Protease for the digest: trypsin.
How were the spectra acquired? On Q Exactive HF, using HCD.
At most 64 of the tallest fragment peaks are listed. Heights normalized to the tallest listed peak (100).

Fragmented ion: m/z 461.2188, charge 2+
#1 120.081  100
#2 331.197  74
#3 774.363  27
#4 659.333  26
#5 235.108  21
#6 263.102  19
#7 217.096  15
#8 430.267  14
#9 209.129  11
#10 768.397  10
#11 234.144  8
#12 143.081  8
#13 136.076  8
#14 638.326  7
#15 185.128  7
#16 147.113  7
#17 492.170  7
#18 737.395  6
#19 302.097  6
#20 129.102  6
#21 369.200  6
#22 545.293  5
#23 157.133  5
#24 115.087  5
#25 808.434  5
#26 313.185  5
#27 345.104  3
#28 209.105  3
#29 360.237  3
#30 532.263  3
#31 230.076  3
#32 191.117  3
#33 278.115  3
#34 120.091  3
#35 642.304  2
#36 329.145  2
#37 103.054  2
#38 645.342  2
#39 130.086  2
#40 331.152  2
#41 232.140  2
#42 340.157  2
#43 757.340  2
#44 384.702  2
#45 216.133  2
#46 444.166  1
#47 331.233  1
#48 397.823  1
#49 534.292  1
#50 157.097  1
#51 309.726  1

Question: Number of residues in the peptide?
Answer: 8 residues in total.

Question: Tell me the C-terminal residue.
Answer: K, that is, lysine.

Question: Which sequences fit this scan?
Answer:
* FDNDVPSK: 0.99

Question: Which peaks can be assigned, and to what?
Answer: immonium F (120.081) | y(1)-H2O (129.102) | y(1)-NH3 (130.086) | y(1) (147.113) | y(2)-H2O (216.133) | int DN (230.076) | y(2) (234.144) | a(2) (235.108) | b(2) (263.102) | y(3)-H2O (313.185) | int NDV (329.145) | y(3) (331.197) | int DND (345.104) | y(4) (430.267) | b(4) (492.170) | y(5) (545.293) | y(6)-NH3 (642.304) | y(6) (659.333) | y(7)-NH3 (757.340) | y(7) (774.363)
Likely co-fragmented peptide: GGYLYHGR (2+, m/z 461.73): y(2) (232.140) | b(3) (278.115) | y(3) (369.200) | y(4) (532.263) | y(5) (645.342)